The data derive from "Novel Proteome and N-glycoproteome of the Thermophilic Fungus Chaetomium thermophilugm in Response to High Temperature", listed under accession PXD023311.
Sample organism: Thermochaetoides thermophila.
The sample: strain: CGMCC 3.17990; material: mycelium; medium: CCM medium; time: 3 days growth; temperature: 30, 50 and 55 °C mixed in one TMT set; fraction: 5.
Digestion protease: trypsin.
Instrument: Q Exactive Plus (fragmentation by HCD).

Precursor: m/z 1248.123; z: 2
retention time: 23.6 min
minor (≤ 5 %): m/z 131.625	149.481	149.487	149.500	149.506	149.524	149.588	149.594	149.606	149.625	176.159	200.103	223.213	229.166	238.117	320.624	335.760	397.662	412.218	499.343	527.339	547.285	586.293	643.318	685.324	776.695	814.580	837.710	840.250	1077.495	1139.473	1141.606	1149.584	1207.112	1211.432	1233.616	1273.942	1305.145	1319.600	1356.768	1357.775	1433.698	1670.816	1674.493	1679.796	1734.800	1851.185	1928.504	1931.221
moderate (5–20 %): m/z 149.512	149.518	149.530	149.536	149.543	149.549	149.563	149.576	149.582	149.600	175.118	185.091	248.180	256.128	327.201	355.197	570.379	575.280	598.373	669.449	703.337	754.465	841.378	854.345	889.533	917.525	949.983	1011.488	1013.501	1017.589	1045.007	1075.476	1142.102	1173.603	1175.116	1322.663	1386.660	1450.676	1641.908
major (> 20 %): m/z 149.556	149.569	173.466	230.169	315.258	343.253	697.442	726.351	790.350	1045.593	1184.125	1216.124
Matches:
* (tmt)-IPSAVGYQPTLAVDM(ox)GAM(ox)QER 99%
Modifications: a TMT 6/10/11-plex tag on the N-terminus, oxidation on M15 and oxidation on M18; Elemental formula: C104[13C]4H176N27[15N]O35S2; Calculated monoisotopic mass: 2494.2399 Da; Backbone bonds with an ion: 10 of 20; Protein: ATP synthase subunit beta (CTHT_0006240, G0RYC9); Protein positions: 317-337; Species: Chaetomium thermophilum; Stretches of unproven order: P2-S3, P9-L11, A12-D14, M15-E20
Labelled peaks: 175.118 is y1, 854.345 is y7, 1139.473 is y10, 1450.676 is y13, 343.253 is b1, 527.339 is b3, 598.373 is b4, 697.442 is b5, 754.465 is b6, 917.525 is b7, 1045.593 is b8, 1356.768 is b11, 1641.908 is b14, 586.293 is y5-CH4SO, 790.350 is y7-CH4SO, 1075.476 is y10-CH4SO, 1386.660 is y13-CH4SO, 1734.800 is y16-CH4SO, 315.258 is a1, 499.343 is a3, 570.379 is a4, 669.449 is a5, 889.533 is a7, 1017.589 is a8, 1216.124 is precursor-CH4SO++, 238.117 is int PSA-H2O, 256.128 is int PSA, 355.197 is int PSAV, 412.218 is int PSAVG, 575.280 is int PSAVGY, 230.169 is whole tag, 1357.775 is b11 M+1